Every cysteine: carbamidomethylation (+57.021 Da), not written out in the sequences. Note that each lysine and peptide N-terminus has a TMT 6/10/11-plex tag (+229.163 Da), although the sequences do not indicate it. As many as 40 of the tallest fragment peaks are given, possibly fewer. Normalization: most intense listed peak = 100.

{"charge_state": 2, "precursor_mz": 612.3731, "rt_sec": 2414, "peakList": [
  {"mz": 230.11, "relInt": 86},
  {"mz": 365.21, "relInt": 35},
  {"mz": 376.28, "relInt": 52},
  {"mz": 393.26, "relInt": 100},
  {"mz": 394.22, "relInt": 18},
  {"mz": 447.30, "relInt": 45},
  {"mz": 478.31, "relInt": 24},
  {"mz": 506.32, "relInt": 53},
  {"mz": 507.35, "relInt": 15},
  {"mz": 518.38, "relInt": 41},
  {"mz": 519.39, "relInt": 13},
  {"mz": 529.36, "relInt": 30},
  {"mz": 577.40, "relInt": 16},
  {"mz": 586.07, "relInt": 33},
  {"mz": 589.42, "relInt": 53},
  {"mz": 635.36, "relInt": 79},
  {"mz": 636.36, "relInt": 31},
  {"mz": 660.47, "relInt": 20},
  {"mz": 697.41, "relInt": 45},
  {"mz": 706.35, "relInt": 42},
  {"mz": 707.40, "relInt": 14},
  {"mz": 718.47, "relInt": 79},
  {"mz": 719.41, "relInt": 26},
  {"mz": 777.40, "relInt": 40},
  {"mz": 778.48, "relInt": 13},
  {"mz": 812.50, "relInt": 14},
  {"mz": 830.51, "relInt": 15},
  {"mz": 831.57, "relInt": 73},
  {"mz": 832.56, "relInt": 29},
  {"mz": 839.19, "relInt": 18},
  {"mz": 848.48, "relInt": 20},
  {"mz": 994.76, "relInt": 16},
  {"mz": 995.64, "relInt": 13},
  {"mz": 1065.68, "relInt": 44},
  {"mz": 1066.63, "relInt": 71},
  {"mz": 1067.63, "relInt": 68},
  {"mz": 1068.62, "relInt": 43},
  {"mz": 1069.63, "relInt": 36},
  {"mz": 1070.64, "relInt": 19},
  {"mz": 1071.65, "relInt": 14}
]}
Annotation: a1 = 365.21 | y1 = 376.28 | b1 = 393.26 | b1 M+1 = 394.22 | y2 = 447.30 | a2 = 478.31 | b2 = 506.32 | b2 M+1 = 507.35 | y3 = 518.38 | y3 M+1 = 519.39 | y4 = 589.42 | b3 = 635.36 | b3 M+1 = 636.36 | b4 = 706.35 | b4 M+1 = 707.40 | y5 = 718.47 | y5 M+1 = 719.41 | b5 = 777.40 | b5 M+1 = 778.48 | b6-H2O = 830.51 | y6 = 831.57 | y6 M+1 = 832.56 | b6 = 848.48
Peptide call: YIEAAAK
Match probability: 99%
Runners-up: -
PTMs: only the fixed ones
Calculated monoisotopic mass: 1222.7327 Da
Precursor mass error: -0.9 ppm
Share of listed intensity explained: 61%
Cleavages seen: 6 of 6
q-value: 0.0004
Species: Pelagomonas calceolata
Measured neutral mass: 1222.732 Da
Stretches of unproven order: none

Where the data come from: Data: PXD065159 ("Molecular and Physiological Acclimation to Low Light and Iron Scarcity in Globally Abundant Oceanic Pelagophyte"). The sample derives from Pelagomonas calceolata. Cell pellets lysed, proteins reduced, alkylated, trypsin digested, C18 desalted, TMT10plex labelled with pooled reference channels, five sets fractionated by high-pH C18 and analysed on an LTQ Orbitrap Velos. Recorded for this sample: strain: CCMP1756; material: cells; medium: Aquil synthetic seawater; mixed conditions: iron replete, deplete and resupply at high and low light, day and night, plus pooled reference; fraction: 9. Protein cleavage by trypsin. Instrument and fragmentation method: LTQ Orbitrap Velos, CID. Fragment tolerance: 0.5 m/z.